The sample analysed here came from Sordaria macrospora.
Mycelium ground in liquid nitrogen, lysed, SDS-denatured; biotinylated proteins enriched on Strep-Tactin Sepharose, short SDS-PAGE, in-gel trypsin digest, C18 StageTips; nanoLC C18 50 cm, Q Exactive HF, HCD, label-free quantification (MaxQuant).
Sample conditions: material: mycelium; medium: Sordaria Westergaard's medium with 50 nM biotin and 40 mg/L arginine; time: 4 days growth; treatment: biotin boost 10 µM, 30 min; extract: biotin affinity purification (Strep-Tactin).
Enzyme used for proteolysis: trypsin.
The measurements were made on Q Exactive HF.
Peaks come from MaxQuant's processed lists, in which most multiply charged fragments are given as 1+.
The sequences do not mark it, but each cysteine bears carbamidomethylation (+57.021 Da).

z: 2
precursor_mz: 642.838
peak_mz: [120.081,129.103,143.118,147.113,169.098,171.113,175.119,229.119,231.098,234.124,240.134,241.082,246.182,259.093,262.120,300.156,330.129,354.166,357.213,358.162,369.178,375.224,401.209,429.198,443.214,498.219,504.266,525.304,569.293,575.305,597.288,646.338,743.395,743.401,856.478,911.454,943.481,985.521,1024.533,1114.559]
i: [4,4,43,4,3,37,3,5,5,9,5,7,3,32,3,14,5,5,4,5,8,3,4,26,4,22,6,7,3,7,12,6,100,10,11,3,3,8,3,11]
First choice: AVEEIPAAEEVK
Match probability: 99%
Other candidates: none
Chemical formula: C56H93N13O21; Monoisotopic mass: 1283.6609 Da; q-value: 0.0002; Protein's organism: Sordaria macrospora
Explained peaks: 147.113 -> y1 +K, 246.182 -> y2 +V, 375.224 -> y3 +E, 504.266 -> y4 +E, 575.305 -> y5 +A, 646.338 -> y6 +A, 743.395 -> y7 +P, 856.478 -> y8 +I, 985.521 -> y9 +E, 1114.559 -> y10 +E, 171.113 -> b2 +AV, 300.156 -> b3 +E, 429.198 -> b4 +E, 129.103 -> y1-18, 357.213 -> y3-18, 143.118 -> a2, 169.098 -> PA internal, 229.119 -> VE internal, 231.098 -> EE-28 internal, 240.134 -> PAA internal, 241.082 -> EE-18 internal, 259.093 -> EE internal, 330.129 -> AEE internal, 358.162 -> VEE internal, 369.178 -> PAAE internal, 498.219 -> PAAEE internal, 597.288 -> PAAEEV internal